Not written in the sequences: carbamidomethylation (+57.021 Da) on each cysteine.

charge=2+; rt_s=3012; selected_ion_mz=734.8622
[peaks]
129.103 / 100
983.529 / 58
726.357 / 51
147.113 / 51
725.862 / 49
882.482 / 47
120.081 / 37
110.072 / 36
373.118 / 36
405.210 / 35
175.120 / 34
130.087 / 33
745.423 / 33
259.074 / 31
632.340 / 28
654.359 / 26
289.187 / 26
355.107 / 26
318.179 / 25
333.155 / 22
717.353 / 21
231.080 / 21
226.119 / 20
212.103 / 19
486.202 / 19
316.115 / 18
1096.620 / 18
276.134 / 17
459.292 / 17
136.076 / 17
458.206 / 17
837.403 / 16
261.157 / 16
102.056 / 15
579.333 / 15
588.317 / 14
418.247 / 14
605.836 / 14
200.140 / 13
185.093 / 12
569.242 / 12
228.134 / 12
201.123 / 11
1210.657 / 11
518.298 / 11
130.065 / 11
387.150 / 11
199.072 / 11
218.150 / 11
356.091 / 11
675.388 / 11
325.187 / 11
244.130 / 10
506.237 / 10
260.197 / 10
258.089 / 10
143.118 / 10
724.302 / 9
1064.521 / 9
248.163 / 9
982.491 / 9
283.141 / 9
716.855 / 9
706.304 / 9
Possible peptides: unassigned
Observed mass: 1467.710 Da

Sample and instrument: Taxonomy: Homo sapiens. Sample details: time: 1 h; method: label-free. Enzyme: trypsin. Fragmentation | HCD.